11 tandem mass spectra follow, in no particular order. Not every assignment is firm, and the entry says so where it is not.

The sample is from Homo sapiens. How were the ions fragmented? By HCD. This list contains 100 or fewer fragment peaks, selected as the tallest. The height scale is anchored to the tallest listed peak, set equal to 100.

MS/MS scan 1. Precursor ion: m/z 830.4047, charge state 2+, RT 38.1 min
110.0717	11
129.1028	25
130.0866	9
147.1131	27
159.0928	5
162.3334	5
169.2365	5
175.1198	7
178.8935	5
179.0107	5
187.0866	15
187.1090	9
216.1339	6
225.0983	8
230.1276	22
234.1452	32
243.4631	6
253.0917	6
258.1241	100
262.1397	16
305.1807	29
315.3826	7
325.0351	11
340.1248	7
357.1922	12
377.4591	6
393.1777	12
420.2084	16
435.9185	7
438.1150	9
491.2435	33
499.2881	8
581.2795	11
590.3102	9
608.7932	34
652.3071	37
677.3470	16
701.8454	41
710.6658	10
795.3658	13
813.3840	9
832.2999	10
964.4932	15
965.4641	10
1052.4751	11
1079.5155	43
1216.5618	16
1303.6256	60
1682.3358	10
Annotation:
* 147.1131 = y1
* 234.1452 = y2
* 305.1807 = y3
* 420.2084 = y4
* 491.2435 = y5
* 590.3102 = y6
* 677.3470 = y7
* 964.4932 = y10
* 1079.5155 = y11
* 1216.5618 = y12
* 608.7932 = y12(2+)
* 1303.6256 = y13
* 652.3071 = y13(2+)
* 701.8454 = y14(2+)
* 258.1241 = b2
* 357.1922 = b3
* 581.2795 = b5
* 129.1028 = y1-18
* 130.0866 = y1-17
* 216.1339 = y2-18
* 965.4641 = b9-18
* 1052.4751 = b10-18
* 230.1276 = a2
* 187.1090 = int(VS)
* 225.0983 = int(SH)
* 253.0917 = int(HD)
* 340.1248 = int(SHD)
* 110.0717 = immonium H
* 159.0928 = immonium W
Interpretation: AWVSHDSTVSVADASK [confident]
Modified residues: none | Source protein: Actin-related protein 2/3 complex subunit 1A (ARPC1A, Q92747)

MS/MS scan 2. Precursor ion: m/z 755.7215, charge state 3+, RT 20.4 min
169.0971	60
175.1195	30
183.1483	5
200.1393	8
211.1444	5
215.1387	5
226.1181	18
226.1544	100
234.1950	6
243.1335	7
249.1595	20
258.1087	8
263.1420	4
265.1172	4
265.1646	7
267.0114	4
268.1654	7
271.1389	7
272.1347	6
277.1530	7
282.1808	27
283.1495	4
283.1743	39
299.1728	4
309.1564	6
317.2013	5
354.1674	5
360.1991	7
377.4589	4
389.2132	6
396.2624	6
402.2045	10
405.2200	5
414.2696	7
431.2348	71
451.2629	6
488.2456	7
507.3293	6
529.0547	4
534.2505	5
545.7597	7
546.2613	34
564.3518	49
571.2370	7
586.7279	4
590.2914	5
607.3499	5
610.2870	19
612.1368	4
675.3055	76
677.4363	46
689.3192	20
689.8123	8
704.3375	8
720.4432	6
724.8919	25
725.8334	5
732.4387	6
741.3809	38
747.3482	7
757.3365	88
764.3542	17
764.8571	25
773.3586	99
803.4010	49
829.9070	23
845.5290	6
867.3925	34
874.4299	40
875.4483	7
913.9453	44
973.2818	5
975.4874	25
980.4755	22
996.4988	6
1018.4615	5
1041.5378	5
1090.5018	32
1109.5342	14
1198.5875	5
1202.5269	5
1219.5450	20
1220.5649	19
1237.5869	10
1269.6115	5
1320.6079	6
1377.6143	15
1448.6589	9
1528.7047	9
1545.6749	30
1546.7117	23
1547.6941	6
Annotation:
* 175.1195 = y1
* 360.1991 = y3
* 431.2348 = y4
* 546.2613 = y5
* 675.3055 = y6
* 803.4010 = y7
* 402.2045 = y7(2+)
* 874.4299 = y8
* 975.4874 = y9
* 488.2456 = y9(2+)
* 1090.5018 = y10
* 545.7597 = y10(2+)
* 1219.5450 = y11
* 610.2870 = y11(2+)
* 1320.6079 = y12
* 1377.6143 = y13
* 689.3192 = y13(2+)
* 1448.6589 = y14
* 773.3586 = y15(2+)
* 829.9070 = y16(2+)
* 913.9453 = y18(2+)
* 607.3499 = b6
* 720.4432 = b7
* 272.1347 = y2-17
* 265.1172 = y5-17(2+)
* 1202.5269 = y11-17
* 1528.7047 = y15-17
* 764.3542 = y15-18(2+)
* 764.8571 = y15-17(2+)
* 980.4755 = b20-17(2+)
* 283.1743 = a3
* 169.0971 = int(PA)
* 183.1483 = int(LP-28)
* 200.1393 = int(AK)
* 211.1444 = int(LP)
* 226.1181 = int(PAG)
* 226.1544 = int(PK)
* 258.1087 = int(DAA)
* 282.1808 = int(PAL)
* 507.3293 = int(PKPAL)
* 571.2370 = int(PAGTED)
Interpretation: [Carbamyl]-LGPKPALPAGTEDTAKEDAANR [confident]
Modified residues: carbamylation on the N-terminus | Source protein: Gelsolin (GSN, P06396)

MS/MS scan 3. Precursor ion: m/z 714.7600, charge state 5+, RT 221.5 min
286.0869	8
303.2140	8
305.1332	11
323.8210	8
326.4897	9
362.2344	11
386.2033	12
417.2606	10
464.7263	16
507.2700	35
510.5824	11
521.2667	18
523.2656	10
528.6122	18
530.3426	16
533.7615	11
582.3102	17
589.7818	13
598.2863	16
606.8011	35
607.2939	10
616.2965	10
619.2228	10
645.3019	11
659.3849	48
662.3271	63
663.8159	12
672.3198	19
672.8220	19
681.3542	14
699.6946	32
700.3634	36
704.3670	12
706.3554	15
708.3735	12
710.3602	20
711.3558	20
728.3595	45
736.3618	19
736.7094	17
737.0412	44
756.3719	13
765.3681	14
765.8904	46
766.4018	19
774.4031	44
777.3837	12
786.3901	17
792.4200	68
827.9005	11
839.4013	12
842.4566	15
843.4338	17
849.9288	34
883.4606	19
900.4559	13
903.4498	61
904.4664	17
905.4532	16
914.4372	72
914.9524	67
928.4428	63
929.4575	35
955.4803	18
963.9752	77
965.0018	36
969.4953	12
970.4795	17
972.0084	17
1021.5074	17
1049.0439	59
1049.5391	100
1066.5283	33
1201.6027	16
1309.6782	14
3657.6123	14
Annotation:
* 303.2140 = y2
* 417.2606 = y3
* 530.3426 = y4
* 659.3849 = y5
* 774.4031 = y6
* 903.4498 = y7
* 1066.5283 = y8
* 533.7615 = y8(2+)
* 792.4200 = y12(2+)
* 528.6122 = y12(3+)
* 849.9288 = y13(2+)
* 914.4372 = y14(2+)
* 963.9752 = y15(2+)
* 708.3735 = b12(2+)
* 765.8904 = b13(2+)
* 710.3602 = y11-17(2+)
* 905.4532 = y14-18(2+)
* 955.4803 = y15-17(2+)
* 711.3558 = precursor-17(5+)
Interpretation: RGRLDSELRGM[Oxidation]QDLVEDFKNKYEDEINKR [probable]
Modified residues: oxidation on M11 | Source protein: Keratin, type II cytoskeletal 6A (KRT6A, P02538)

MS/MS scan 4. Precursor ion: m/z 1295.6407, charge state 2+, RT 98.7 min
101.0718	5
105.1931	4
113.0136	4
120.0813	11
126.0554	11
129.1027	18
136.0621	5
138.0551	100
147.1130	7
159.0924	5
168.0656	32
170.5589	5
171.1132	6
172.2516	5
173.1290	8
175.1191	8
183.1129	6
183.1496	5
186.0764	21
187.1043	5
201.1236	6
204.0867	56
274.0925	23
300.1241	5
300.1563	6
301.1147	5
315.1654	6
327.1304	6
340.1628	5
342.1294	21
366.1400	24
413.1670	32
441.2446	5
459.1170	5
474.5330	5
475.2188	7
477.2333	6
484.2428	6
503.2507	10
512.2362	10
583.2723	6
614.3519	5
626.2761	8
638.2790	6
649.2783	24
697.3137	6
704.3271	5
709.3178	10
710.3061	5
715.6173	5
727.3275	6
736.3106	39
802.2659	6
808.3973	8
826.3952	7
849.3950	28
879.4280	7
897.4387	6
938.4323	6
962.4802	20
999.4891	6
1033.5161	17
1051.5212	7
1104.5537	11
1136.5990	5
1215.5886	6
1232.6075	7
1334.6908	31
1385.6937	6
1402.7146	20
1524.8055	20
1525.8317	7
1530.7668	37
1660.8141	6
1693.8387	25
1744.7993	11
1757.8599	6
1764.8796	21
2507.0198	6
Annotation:
* 477.2333 = y4
* 649.2783 = y6
* 736.3106 = y7
* 849.3950 = y8
* 962.4802 = y9
* 1033.5161 = y10
* 1104.5537 = y11
* 1232.6075 = y12
* 1402.7146 = y14
* 1530.7668 = y16
* 1693.8387 = y17
* 1764.8796 = y18
* 201.1236 = b2
* 315.1654 = b3
* 727.3275 = b7
* 826.3952 = b8
* 897.4387 = b9
* 1215.5886 = y12-17
* 1385.6937 = y14-17
* 183.1129 = b2-18
* 638.2790 = b6-18
* 709.3178 = b7-18
* 710.3061 = b7-17
* 879.4280 = b9-18
* 173.1290 = a2
* 300.1563 = int(EAV)
* 327.1304 = int(NPD)
* 342.1294 = int(PDE)
* 413.1670 = int(PDEA)
* 512.2362 = int(PDEAV)
* 583.2723 = int(PDEAVA)
* 101.0718 = immonium Q
Interpretation: SINPDEAVAYGAAVQAAILSGDKSEN [confident]
Modified residues: none | Source protein: Heat shock cognate 71 kDa protein (HSPA8, P11142)

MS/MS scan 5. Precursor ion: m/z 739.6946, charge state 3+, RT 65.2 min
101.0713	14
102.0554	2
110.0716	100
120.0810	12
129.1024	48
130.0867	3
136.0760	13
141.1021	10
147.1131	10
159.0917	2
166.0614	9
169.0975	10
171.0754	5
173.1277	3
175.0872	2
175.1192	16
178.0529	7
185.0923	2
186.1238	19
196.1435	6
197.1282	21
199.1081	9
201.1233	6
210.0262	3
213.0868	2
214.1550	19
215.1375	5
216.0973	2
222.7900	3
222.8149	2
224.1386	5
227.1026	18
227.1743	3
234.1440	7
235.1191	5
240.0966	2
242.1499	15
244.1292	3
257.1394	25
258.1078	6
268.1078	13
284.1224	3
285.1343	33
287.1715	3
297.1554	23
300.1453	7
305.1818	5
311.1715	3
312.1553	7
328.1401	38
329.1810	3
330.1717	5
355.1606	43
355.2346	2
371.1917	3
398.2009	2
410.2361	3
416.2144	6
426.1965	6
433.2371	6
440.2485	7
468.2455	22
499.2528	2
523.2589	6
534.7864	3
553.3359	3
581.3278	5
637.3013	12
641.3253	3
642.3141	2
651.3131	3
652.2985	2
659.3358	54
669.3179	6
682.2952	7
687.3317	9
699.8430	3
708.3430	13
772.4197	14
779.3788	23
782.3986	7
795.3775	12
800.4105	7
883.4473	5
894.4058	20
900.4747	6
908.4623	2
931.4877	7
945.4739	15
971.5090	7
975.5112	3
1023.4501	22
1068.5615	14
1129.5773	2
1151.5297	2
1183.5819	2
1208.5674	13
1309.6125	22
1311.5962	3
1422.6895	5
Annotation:
* 175.1192 = y1
* 523.2589 = y4
* 637.3013 = y5
* 708.3430 = y6
* 779.3788 = y7
* 894.4058 = y8
* 1023.4501 = y9
* 1208.5674 = y11
* 1309.6125 = y12
* 1422.6895 = y13
* 945.4739 = y17(2+)
* 328.1401 = b2
* 682.2952 = b5
* 795.3775 = b6
* 908.4623 = b7
* 300.1453 = a2
* 258.1078 = int(DAA)
* 287.1715 = int(TGK)
* 355.1606 = int(PEQ)
* 355.2346 = int(QLI)
* 371.1917 = int(EQL)
* 416.2144 = int(TGKE)
* 468.2455 = int(PEQL)
* 581.3278 = int(PEQLI)
* 101.0713 = immonium Q
* 102.0554 = immonium E
* 110.0716 = immonium H
* 120.0810 = immonium F
* 136.0760 = immonium Y
Interpretation: [Carbamyl]-FHPEQLITGKEDAANNYAR [confident]
Modified residues: carbamylation on the N-terminus
Further peaks fit a co-eluting peptide: QLSTSTSILTDPAQLPEQASK, 3+, precursor 739.06. Ions: y1 147.1131, y2 234.1440, b2 242.1499, y3 305.1818, b3 329.1810, y4 433.2371, y6 659.3358, y7 772.4197, y8 900.4747, y9 971.5090, y10 1068.5615

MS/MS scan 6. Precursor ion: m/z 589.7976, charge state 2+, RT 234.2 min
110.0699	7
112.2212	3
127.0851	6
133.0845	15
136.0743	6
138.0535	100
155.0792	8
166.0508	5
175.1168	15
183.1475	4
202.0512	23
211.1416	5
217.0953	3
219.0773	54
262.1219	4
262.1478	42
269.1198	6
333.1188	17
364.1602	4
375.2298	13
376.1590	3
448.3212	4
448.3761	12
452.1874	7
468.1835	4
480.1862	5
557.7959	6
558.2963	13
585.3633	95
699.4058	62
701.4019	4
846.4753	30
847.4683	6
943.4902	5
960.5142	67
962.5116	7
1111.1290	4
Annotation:
* 175.1168 = y1
* 262.1478 = y2
* 375.2298 = y3
* 585.3633 = y5
* 699.4058 = y6
* 846.4753 = y7
* 960.5142 = y8
* 219.0773 = b2
* 333.1188 = b3
* 480.1862 = b4
* 943.4902 = y8-17
* 155.0792 = b2-64
* 269.1198 = b3-64
* 452.1874 = a4
* 557.7959 = precursor-64(2+)
* 183.1475 = int(PI-28)
* 211.1416 = int(PI)
* 376.1590 = int(NFN)
Interpretation: AM[Oxidation]NFNPIISR [confident]
Modified residues: oxidation on M2 | Source protein: NAD(P)H dehydrogenase [quinone] 1 (NQO1, P15559)

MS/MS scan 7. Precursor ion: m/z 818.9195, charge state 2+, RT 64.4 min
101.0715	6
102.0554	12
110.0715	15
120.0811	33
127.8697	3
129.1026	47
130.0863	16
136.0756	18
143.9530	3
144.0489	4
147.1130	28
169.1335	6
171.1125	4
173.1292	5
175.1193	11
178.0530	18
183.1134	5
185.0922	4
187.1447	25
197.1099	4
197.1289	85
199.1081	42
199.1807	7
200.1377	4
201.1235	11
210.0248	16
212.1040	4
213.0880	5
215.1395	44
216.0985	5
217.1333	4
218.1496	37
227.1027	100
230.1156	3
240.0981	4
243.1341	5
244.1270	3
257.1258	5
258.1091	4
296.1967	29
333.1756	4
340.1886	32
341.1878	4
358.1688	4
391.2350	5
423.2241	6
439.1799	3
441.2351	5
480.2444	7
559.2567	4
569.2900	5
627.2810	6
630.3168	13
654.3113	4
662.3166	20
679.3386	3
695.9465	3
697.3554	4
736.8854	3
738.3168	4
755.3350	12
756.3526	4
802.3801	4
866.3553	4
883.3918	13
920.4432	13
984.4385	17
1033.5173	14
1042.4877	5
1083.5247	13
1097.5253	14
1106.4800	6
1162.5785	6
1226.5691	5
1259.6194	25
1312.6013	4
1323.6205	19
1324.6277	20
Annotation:
* 147.1130 = y1
* 218.1496 = y2
* 333.1756 = y3
* 480.2444 = y4
* 627.2810 = y5
* 755.3350 = y6
* 883.3918 = y7
* 984.4385 = y8
* 1097.5253 = y9
* 1226.5691 = y10
* 1323.6205 = y11
* 662.3166 = y11(2+)
* 215.1395 = b2
* 129.1026 = y1-18
* 130.0863 = y1-17
* 200.1377 = y2-18
* 201.1235 = y2-17
* 738.3168 = y6-17
* 866.3553 = y7-17
* 920.4432 = y8-64
* 1162.5785 = y10-64
* 1259.6194 = y11-64
* 630.3168 = y11-64(2+)
* 197.1289 = b2-18
* 296.1967 = b3-18
* 187.1447 = a2
* 199.1081 = int(PE-28)
* 227.1027 = int(PE)
* 243.1341 = int(EL)
* 257.1258 = int(QQ)
* 340.1886 = int(PEL)
* 358.1688 = int(TQQ)
* 441.2351 = int(PELT)
* 569.2900 = int(PELTQ)
* 101.0715 = immonium Q
* 102.0554 = immonium E
* 120.0811 = immonium F
* 1324.6277 = y11 13C
Interpretation: LTVPELTQQM[Oxidation]FDAK [confident]
Modified residues: oxidation on M10

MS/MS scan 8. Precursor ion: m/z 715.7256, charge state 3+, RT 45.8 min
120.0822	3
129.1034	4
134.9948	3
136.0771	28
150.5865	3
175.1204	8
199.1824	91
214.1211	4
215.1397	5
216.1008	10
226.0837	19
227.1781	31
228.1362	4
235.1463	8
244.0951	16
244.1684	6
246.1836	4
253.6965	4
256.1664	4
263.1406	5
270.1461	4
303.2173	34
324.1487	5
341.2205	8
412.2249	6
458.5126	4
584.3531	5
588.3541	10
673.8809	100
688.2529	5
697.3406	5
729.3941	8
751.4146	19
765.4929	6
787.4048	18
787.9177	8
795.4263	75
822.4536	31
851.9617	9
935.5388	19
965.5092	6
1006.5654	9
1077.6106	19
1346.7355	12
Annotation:
* 175.1204 = y1
* 303.2173 = y2
* 588.3541 = y5
* 751.4146 = y6
* 822.4536 = y7
* 935.5388 = y8
* 1006.5654 = y9
* 1077.6106 = y10
* 1346.7355 = y13
* 673.8809 = y13(2+)
* 795.4263 = y15(2+)
* 851.9617 = y16(2+)
* 729.3941 = y14-18(2+)
* 199.1824 = int(II-28)
* 214.1211 = int(AAA)
* 216.1008 = int(NE-28)
* 226.0837 = int(NE-18)
* 227.1781 = int(II)
* 228.1362 = int(IN)
* 244.0951 = int(NE)
* 256.1664 = int(AAI)
* 270.1461 = int(PTA)
* 341.2205 = int(IIN)
* 412.2249 = int(PTAAA)
* 136.0771 = immonium Y
Interpretation: [Acetyl]-MRIINEPTAAAIAYGLDKR [confident]
Modified residues: acetylation on the N-terminus | Source protein: Endoplasmic reticulum chaperone BiP (HSPA5, P11021)

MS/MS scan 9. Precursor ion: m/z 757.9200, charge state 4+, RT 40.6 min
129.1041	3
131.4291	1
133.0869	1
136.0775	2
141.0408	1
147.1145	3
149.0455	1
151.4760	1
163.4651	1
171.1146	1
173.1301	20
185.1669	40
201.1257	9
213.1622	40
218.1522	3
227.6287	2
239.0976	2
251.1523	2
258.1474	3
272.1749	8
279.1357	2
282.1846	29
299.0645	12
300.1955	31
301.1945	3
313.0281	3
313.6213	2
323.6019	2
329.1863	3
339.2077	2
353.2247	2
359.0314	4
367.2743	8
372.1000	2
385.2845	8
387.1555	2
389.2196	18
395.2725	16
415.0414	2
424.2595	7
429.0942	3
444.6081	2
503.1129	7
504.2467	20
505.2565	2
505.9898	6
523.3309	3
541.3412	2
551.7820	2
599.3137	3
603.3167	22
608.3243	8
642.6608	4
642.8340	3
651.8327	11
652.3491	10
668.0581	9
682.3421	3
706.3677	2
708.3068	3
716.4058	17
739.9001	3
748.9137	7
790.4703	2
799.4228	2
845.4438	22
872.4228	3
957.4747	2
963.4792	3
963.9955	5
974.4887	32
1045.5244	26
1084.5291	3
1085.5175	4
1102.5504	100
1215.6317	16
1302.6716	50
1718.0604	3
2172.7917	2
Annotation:
* 147.1145 = y1
* 218.1522 = y2
* 389.2196 = y4
* 504.2467 = y5
* 603.3167 = y6
* 716.4058 = y7
* 845.4438 = y8
* 974.4887 = y9
* 1045.5244 = y10
* 1102.5504 = y11
* 551.7820 = y11(2+)
* 1215.6317 = y12
* 608.3243 = y12(2+)
* 1302.6716 = y13
* 651.8327 = y13(2+)
* 129.1041 = y1-18
* 201.1257 = y2-17
* 957.4747 = y9-17
* 1084.5291 = y11-18
* 1085.5175 = y11-17
* 599.3137 = y12-18(2+)
* 642.8340 = y13-18(2+)
* 748.9137 = y15-18(2+)
* 171.1146 = int(IG)
* 185.1669 = int(LV-28)
* 213.1622 = int(LV)
* 258.1474 = int(SIG)
* 282.1846 = int(LVS-18)
* 300.1955 = int(LVS)
* 329.1863 = int(SIGA)
* 387.1555 = int(GAEE)
Interpretation: [Carbamyl]-VNKALDFIASKGVKLVSIGAEEIVDGNAK [probable]
Modified residues: carbamylation on the N-terminus | Source protein: Alpha-actinin-4 (ACTN4, O43707)

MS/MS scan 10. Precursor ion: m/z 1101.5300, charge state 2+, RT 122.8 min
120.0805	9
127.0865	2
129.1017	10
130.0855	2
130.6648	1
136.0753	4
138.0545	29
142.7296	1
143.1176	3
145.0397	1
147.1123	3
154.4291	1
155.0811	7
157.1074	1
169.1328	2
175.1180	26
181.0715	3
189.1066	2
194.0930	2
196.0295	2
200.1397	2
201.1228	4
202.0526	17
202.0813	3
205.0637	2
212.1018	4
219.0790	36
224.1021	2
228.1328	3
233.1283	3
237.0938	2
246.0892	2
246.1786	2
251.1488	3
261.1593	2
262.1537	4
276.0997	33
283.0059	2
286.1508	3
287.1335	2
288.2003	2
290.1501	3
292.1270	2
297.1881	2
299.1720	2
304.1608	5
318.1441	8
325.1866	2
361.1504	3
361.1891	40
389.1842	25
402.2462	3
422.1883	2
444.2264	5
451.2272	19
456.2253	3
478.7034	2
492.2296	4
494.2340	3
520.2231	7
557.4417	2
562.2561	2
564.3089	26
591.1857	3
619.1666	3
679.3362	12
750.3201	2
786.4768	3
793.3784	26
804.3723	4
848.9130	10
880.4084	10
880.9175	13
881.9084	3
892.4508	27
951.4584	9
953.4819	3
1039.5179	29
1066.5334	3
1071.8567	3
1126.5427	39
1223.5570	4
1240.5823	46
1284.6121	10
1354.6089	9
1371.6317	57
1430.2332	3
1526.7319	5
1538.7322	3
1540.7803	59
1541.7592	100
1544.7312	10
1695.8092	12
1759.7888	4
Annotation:
* 175.1180 = y1
* 304.1608 = y2
* 451.2272 = y3
* 564.3089 = y4
* 679.3362 = y5
* 793.3784 = y6
* 892.4508 = y7
* 1039.5179 = y8
* 1126.5427 = y9
* 1240.5823 = y10
* 1371.6317 = y11
* 1541.7592 = y13
* 157.1074 = y1-18
* 286.1508 = y2-18
* 287.1335 = y2-17
* 1223.5570 = y10-17
* 1354.6089 = y11-17
* 129.1017 = a1
* 200.1397 = int(KA)
* 202.0813 = int(NS)
* 246.0892 = int(MN)
* 261.1593 = int(IF)
* 120.0805 = immonium F
Interpretation: [Carbamyl]-ISSKAMGIMNSFVNDIFER [likely]; else ISSK[Carbamyl]AMGIMNSFVNDIFER [unlikely]
Same sequence; the site is what is uncertain.

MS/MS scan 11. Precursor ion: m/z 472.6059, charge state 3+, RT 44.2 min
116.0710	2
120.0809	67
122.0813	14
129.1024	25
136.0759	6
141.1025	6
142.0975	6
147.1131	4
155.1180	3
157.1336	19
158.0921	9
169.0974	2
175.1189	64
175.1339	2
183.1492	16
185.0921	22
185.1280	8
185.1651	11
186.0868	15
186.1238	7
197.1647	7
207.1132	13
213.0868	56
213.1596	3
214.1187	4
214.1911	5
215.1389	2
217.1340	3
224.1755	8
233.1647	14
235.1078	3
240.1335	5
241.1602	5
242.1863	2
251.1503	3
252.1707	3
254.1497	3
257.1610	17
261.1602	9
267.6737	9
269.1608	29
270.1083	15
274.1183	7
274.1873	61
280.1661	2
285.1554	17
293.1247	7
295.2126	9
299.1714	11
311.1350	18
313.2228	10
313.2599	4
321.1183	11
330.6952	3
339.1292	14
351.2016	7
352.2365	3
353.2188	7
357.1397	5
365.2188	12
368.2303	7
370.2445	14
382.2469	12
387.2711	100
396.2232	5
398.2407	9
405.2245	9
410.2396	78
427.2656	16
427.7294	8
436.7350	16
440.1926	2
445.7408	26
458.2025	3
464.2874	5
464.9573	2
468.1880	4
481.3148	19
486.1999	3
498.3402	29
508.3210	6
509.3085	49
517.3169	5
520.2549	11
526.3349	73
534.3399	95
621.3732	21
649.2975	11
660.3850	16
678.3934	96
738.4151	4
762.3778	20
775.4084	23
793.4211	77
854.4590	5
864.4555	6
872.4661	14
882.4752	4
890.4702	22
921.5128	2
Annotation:
* 175.1189 = y1
* 274.1873 = y2
* 387.2711 = y3
* 534.3399 = y4
* 267.6737 = y4(2+)
* 621.3732 = y5
* 678.3934 = y6
* 793.4211 = y7
* 890.4702 = y8
* 445.7408 = y8(2+)
* 242.1863 = b2
* 313.2228 = b3
* 427.2656 = b4
* 526.3349 = b5
* 738.4151 = b7
* 882.4752 = b9
* 158.0921 = y1-17
* 257.1610 = y2-17
* 370.2445 = y3-17
* 517.3169 = y4-17
* 660.3850 = y6-18
* 330.6952 = y6-18(2+)
* 775.4084 = y7-18
* 872.4661 = y8-18
* 436.7350 = y8-18(2+)
* 224.1755 = b2-18
* 295.2126 = b3-18
* 410.2396 = b4-17
* 508.3210 = b5-18
* 509.3085 = b5-17
* 864.4555 = b9-18
* 214.1911 = a2
* 498.3402 = a5
* 157.1336 = int(LA-28)
* 185.0921 = int(PD-28)
* 185.1280 = int(LA)
* 185.1651 = int(LV-28)
* 186.0868 = int(AN)
* 186.1238 = int(NV-28)
* 207.1132 = int(SF-28)
* 213.0868 = int(PD)
* 213.1596 = int(LV)
* 214.1187 = int(NV)
* 233.1647 = int(FL-28)
* 235.1078 = int(SF)
* 261.1602 = int(FL)
* 270.1083 = int(PDG)
* 285.1554 = int(ANV)
* 299.1714 = int(LAN)
* 357.1397 = int(PDGS)
* 398.2407 = int(LANV)
* 120.0809 = immonium F
Interpretation: KLANVPDGSFLVR [confident]
Modified residues: none | Source protein: Suppressor of cytokine signaling 6 (SOCS6, O14544)